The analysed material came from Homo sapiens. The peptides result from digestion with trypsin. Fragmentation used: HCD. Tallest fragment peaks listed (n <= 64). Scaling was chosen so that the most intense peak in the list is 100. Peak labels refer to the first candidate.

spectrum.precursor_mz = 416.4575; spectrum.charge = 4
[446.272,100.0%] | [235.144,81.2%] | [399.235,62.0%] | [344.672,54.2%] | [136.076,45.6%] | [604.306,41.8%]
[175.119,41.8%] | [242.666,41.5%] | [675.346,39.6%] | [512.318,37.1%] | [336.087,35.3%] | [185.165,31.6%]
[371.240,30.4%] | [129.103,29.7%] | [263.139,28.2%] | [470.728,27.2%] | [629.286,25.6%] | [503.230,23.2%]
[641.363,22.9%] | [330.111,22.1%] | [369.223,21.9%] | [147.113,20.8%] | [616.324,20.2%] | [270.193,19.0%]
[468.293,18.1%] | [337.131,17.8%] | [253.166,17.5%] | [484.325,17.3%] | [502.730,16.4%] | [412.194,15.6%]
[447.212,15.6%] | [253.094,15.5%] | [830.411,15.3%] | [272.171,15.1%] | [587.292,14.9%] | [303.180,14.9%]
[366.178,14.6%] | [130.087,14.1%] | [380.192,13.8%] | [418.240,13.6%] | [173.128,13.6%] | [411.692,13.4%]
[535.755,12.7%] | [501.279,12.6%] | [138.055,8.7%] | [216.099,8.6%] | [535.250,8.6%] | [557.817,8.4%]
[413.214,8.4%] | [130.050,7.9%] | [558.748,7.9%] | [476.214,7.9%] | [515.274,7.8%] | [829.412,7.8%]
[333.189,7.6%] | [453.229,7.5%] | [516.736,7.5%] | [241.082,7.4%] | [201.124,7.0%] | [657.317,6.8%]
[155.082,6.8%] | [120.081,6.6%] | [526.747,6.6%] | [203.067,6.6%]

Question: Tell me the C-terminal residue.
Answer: K, that is, lysine.

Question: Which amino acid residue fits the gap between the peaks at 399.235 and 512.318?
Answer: The match is leucine or isoleucine (L/I): gap 113.083, residue mass 113.084.

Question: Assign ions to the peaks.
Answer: 147.113: y1+, 418.240: y3+, 604.306: y5+, 675.346: y6+, 411.692: y7++, 447.212: y8++, 270.193: b2+, 399.235: b3+, 512.318: b4+, 641.363: b5+, 129.103: y1-H2O+, 130.087: y1-NH3+, 829.412: y8-CH4SO+, 502.730: y9-H2O++, 253.166: b2-NH3+, 371.240: a3+, 484.325: a4+

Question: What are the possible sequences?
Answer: IRELEEAM[+15.9949]AGERDK
Probability correct: 99%
Other possibilities: none

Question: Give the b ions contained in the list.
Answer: b2, b3, b4 and b5.

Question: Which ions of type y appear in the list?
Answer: y1, y3, y5, y6, y7 and y8.